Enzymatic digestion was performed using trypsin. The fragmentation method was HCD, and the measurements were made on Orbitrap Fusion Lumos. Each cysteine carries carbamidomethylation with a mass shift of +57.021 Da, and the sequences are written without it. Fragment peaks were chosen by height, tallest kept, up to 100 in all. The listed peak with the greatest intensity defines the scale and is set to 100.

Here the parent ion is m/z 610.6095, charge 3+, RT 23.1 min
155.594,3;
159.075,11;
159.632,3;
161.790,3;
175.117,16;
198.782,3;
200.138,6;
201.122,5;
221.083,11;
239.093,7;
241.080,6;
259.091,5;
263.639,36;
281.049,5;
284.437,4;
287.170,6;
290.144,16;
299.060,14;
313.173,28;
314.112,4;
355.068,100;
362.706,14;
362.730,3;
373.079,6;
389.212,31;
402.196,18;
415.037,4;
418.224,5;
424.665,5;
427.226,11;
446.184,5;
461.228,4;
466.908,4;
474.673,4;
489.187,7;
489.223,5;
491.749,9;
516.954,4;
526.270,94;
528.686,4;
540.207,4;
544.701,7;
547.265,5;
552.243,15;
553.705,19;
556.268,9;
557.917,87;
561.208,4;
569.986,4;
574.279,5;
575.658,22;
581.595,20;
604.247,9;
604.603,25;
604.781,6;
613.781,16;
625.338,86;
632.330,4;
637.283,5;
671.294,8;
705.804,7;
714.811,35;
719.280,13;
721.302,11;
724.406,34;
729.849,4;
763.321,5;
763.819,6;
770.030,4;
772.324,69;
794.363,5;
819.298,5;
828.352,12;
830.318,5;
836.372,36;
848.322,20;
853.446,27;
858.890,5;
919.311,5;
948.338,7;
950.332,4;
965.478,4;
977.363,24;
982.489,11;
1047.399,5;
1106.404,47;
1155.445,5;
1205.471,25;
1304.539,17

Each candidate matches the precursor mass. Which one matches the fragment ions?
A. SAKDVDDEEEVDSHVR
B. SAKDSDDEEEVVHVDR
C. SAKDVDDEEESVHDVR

(B)
Ion types: b and y; matched: 8 for A, 34 for B and 16 for C.

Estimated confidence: 99%
Fragment ions:
ion	m/z
b2	159.075
y1	175.117
int AK	200.138
int EE-H2O	241.080
int EE	259.091
y4^2	263.639
b3	287.170
y2	290.144
y5^2	313.173
y6^2	362.706
y3	389.212
b4	402.196
y7-H2O^2	418.224
b8^2	424.665
y7^2	427.226
int KDSD	446.184
b9^2	489.187
b5	489.223
y8^2	491.749
y4	526.270
b10-H2O^2	544.701
y9-H2O^2	547.265
b10^2	553.705
y9^2	556.268
y14^3	557.917
y15^3	581.595
p-H2O^3	604.603
y10-H2O^2	604.781
y10^2	613.781
y5	625.338
y11^2	671.294
y12-H2O^2	705.804
y12^2	714.811
b7	719.280
b13^2	721.302
y6	724.406
y13-H2O^2	763.321
y13-H2O^2 13C	763.819
y13^2	772.324
b15^2	828.352
b8-H2O	830.318
y14^2	836.372
b8	848.322
y7	853.446
b9	977.363
y8	982.489
b10	1106.404
b11	1205.471
b12	1304.539